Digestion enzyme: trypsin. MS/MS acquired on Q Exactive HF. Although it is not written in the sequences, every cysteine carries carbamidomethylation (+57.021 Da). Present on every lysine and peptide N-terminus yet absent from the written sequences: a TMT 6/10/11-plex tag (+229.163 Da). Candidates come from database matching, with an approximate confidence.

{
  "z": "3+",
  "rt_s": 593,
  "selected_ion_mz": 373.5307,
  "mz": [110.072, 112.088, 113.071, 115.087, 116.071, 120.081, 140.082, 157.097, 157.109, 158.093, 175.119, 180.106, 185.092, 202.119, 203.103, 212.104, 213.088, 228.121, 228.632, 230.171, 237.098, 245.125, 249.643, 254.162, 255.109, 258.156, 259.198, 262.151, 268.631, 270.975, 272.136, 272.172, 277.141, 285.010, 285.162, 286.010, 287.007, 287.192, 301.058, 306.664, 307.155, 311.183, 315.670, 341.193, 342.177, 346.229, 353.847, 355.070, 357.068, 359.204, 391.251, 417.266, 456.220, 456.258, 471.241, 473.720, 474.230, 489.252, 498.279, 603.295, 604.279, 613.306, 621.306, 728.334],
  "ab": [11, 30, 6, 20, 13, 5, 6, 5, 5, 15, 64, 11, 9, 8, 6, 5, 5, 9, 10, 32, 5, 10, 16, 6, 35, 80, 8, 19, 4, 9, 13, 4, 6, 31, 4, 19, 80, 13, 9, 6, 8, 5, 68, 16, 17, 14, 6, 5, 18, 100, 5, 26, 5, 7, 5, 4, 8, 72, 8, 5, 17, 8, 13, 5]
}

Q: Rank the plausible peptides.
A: GSDDRPSR [high]

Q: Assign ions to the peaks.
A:
| m/z | ion |
|---|---|
| 175.12 | y(1) |
| 262.15 | y(2) |
| 359.20 | y(3) |
| 180.11 | y(3)²⁺ |
| 258.16 | y(4)²⁺ |
| 315.67 | y(5)²⁺ |
| 287.19 | b(1) |
| 489.25 | b(3) |
| 604.28 | b(4) |
| 157.11 | y(1)-H2O |
| 158.09 | y(1)-NH3 |
| 245.13 | y(2)-NH3 |
| 341.19 | y(3)-H2O |
| 342.18 | y(3)-NH3 |
| 498.28 | y(4)-NH3 |
| 249.64 | y(4)-NH3²⁺ |
| 613.31 | y(5)-NH3 |
| 306.66 | y(5)-H2O²⁺ |
| 307.16 | y(5)-NH3²⁺ |
| 728.33 | y(6)-NH3 |
| 471.24 | b(3)-H2O |
| 259.20 | a(1) |
| 346.23 | a(2) |
| 157.10 | PS-CO internal |
| 185.09 | PS internal |
| 254.16 | RP internal |
| 272.14 | DR internal |
| 456.22 | DRPS internal |
| 112.09 | immonium R-NH3 |
| 230.17 | cleaved tag |

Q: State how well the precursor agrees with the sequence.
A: m/z (calc) = 373.5299; error = +2.1 ppm.

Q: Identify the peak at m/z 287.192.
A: The annotation at m/z 287.192 is b(1), which stands for the first residue (G), charge 1+.